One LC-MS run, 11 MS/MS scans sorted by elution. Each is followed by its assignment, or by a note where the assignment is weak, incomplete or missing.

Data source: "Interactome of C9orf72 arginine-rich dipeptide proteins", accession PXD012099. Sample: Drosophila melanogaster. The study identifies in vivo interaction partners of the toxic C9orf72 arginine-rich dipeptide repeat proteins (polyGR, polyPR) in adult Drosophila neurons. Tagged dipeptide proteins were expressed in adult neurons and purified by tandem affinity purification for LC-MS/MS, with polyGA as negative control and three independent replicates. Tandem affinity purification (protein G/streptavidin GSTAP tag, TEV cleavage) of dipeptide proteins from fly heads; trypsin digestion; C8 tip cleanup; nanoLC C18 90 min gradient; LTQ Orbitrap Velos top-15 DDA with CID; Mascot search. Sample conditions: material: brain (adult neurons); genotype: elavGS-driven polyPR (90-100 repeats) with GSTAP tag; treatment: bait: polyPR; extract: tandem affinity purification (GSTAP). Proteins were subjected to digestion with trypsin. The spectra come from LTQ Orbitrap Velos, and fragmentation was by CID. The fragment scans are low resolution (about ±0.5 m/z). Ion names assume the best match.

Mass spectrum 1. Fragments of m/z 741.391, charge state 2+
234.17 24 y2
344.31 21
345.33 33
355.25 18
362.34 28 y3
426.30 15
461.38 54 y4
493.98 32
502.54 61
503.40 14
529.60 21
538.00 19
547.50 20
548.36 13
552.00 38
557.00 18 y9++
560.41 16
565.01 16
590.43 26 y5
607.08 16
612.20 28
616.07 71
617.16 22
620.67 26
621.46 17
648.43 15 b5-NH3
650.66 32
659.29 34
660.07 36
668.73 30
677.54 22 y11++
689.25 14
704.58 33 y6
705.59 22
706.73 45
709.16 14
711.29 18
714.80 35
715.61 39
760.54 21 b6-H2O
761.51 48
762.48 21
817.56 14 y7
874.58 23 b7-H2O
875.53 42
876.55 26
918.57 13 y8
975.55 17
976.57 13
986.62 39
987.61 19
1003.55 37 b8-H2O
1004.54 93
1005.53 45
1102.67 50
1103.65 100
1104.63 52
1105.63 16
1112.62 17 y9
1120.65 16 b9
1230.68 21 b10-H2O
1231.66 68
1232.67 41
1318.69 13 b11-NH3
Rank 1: QLQH(+57.02)TLNEVQSK
Confidence: 70%

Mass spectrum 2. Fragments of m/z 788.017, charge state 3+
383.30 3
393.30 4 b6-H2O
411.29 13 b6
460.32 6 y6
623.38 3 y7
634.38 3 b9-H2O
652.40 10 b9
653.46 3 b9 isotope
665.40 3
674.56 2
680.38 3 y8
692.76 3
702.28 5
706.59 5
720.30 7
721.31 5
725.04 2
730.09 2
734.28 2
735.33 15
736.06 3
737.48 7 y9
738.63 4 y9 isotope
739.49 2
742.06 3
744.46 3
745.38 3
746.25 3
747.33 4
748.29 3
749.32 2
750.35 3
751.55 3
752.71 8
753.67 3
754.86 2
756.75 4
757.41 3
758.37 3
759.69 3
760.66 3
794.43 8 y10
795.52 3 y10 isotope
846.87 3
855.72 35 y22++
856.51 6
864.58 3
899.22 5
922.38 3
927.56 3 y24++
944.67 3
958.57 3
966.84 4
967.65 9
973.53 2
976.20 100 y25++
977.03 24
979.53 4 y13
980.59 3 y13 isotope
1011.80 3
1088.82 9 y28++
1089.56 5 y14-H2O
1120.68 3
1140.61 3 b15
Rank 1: GGAPGAPGSPGGGGYGGQGGAGGGYGGGGGR at M+1
Confidence: 98%

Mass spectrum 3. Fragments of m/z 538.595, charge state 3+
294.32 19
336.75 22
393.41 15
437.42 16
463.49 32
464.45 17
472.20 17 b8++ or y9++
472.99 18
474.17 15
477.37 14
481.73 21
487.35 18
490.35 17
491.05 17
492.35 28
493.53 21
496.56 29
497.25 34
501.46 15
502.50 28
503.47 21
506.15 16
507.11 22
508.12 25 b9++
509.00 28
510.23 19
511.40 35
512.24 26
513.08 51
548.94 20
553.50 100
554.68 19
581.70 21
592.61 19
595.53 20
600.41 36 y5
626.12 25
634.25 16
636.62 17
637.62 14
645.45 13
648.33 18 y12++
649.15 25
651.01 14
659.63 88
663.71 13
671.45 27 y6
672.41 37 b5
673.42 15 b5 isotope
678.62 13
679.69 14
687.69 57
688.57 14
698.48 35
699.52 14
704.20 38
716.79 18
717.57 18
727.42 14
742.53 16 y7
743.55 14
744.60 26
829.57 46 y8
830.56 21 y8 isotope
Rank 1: (+57.02)-C(+57.02)TTDHISAAGPWLK
Confidence: 15%
Not ruled out: C(+57.02)TTDH(+57.02)ISAAGPWLK, probability 10%; C(+57.02)TTD(+57.02)HISAAGPWLK, probability 5%
Positional isomers that this scan does not fully resolve.

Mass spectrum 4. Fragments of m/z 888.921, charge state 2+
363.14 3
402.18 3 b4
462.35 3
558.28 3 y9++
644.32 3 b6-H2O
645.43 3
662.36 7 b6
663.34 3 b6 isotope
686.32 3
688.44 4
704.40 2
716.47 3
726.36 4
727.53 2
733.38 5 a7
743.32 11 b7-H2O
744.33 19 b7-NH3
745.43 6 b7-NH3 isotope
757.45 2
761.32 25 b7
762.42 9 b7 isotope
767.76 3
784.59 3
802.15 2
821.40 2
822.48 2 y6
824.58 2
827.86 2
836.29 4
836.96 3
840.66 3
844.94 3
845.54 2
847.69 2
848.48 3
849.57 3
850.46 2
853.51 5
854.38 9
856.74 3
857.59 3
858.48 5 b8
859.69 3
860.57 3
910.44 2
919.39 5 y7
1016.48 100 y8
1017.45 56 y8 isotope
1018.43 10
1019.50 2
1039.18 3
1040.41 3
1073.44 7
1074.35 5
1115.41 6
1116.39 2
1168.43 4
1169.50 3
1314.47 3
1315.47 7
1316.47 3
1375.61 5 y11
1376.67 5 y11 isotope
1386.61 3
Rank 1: AGSE(+57.02)PYVPPPSYWNR
Confidence: 30%
Not ruled out: (+57.02)-AGSEPYVPPPSYWNR, probability 10%
Positional isomers that this scan does not fully resolve.

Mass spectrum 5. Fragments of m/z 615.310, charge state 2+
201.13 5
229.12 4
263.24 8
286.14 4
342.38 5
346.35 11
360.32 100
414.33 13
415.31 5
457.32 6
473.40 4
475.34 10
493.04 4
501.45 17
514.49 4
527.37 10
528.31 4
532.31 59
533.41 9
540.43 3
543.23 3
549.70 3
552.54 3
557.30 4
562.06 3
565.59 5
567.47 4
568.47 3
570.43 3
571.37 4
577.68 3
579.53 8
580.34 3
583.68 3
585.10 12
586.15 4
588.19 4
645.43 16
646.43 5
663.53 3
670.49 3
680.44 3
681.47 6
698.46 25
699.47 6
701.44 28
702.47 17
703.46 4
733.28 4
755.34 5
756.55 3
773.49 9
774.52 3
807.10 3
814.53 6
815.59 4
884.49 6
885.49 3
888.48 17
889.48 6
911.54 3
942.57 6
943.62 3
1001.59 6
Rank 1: unassigned

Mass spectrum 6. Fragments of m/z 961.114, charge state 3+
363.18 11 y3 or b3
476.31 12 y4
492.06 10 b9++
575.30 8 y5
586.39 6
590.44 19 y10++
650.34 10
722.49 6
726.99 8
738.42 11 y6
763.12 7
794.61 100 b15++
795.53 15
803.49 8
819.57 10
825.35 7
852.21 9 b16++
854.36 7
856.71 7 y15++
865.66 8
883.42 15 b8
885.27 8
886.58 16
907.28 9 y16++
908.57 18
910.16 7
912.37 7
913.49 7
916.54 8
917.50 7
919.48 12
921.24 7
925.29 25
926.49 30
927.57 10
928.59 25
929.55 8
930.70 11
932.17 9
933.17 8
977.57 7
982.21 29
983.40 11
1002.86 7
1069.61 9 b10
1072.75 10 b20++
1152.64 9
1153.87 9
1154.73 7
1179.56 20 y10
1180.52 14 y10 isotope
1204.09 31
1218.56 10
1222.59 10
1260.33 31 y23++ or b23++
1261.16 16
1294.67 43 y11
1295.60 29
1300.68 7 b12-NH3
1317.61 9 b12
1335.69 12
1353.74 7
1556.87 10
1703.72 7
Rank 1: H(+57.02)PASNFGDVSTFGNVDPTNEYVISTR
Confidence: 40%
Not ruled out: HPASNFGD(+57.02)VSTFGNVDPTNEYVISTR, probability 15%; (+57.02)-HPASNFGDVSTFGNVDPTNEYVISTR, probability 15%
Positional isomers that this scan does not fully resolve.

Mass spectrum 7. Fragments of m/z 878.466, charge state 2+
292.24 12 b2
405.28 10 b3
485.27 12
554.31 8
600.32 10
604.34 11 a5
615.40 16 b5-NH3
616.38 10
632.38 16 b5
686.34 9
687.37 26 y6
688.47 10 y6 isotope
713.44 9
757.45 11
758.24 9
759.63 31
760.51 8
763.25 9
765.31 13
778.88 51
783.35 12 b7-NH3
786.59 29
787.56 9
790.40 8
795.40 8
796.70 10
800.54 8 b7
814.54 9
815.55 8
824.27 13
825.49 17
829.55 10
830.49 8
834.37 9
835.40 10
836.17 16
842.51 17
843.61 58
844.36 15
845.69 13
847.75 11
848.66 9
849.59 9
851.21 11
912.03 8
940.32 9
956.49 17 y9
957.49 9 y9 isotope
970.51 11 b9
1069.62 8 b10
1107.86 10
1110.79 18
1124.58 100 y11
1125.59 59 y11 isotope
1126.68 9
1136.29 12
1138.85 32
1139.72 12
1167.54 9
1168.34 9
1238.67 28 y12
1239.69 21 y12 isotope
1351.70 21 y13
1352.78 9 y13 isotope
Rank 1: YQILNPAGIVGVD(+57.02)DPK
Confidence: 35%
Not ruled out: YQILNPAGIVGVDD(+57.02)PK, probability 35%
Positional isomers that this scan does not fully resolve.

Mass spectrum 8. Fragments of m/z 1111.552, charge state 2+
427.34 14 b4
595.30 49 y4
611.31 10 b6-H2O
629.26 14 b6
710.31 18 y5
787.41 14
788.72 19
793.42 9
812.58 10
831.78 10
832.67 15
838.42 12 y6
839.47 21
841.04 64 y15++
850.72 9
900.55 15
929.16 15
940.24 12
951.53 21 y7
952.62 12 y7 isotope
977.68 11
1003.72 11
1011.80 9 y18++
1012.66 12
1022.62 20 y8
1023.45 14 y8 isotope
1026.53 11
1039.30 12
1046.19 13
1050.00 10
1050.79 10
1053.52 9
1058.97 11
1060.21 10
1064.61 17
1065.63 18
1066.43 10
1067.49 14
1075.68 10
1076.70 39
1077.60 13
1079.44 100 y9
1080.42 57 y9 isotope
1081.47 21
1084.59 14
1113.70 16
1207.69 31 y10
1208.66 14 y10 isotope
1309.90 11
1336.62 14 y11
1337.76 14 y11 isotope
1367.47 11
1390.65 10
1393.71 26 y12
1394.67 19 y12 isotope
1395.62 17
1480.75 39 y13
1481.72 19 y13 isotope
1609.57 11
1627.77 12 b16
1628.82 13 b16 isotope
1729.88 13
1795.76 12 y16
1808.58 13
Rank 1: (+27.99)-TALLDSLSGEKGALQDYQER
Confidence: 85%

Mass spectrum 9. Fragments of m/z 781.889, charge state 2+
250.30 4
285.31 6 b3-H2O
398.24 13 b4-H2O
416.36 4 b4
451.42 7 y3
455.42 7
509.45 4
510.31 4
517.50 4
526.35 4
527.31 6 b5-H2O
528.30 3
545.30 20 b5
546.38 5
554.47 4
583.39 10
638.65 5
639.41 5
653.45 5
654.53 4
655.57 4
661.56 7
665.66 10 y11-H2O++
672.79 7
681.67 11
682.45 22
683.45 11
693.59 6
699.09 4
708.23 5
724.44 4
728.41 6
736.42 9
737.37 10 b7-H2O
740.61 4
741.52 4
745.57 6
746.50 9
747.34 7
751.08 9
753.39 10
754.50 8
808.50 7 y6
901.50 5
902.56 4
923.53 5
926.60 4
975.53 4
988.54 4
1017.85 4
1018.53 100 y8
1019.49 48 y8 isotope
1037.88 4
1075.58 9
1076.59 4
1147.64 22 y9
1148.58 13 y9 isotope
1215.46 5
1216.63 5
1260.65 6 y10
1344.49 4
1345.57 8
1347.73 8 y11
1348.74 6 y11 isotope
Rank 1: (+57.02)-ASSLEPLDELFER
Confidence: 55%

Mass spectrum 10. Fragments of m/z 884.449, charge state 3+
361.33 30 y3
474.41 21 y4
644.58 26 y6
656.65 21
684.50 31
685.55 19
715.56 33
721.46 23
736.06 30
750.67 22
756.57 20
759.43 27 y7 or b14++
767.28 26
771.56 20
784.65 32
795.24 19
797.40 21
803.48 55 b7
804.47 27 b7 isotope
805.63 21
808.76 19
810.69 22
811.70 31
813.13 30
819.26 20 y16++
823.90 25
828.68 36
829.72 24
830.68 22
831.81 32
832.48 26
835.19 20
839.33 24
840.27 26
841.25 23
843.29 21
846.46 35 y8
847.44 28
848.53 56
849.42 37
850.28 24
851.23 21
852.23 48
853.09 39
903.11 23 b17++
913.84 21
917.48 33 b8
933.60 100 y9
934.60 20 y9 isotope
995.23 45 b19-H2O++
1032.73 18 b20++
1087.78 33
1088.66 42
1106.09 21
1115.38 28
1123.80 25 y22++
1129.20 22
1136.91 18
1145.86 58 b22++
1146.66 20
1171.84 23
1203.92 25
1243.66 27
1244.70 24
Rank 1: YQLPSDVNPDTVTSSLSSDGLLTIK at M+1
Confidence: 80%
Not ruled out: YQLPSDVN(+0.98)PDTVTSSLSSDGLLTIK, probability 5%
Either deamidation, or the instrument picked a heavier isotope.

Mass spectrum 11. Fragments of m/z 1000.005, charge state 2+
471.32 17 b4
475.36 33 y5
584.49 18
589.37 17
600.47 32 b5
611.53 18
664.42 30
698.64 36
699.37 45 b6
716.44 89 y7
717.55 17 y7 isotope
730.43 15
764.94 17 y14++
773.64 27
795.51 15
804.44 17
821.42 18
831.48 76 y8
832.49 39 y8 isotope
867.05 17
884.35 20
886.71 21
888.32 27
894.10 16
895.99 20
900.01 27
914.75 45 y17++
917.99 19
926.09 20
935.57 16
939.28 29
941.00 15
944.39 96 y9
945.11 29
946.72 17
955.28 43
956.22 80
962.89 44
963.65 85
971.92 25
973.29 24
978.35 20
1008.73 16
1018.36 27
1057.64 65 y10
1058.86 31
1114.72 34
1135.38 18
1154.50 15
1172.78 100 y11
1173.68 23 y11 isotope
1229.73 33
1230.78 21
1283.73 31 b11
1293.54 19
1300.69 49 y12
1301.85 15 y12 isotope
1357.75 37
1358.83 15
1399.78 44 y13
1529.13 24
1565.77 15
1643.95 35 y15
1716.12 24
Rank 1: (+57.02)-NLADEVKDLLDQIGEGGR
Confidence: 65%
Not ruled out: NLAD(+57.02)EVKDLLDQIGEGGR, probability 5%
Positional isomers that this scan does not fully resolve.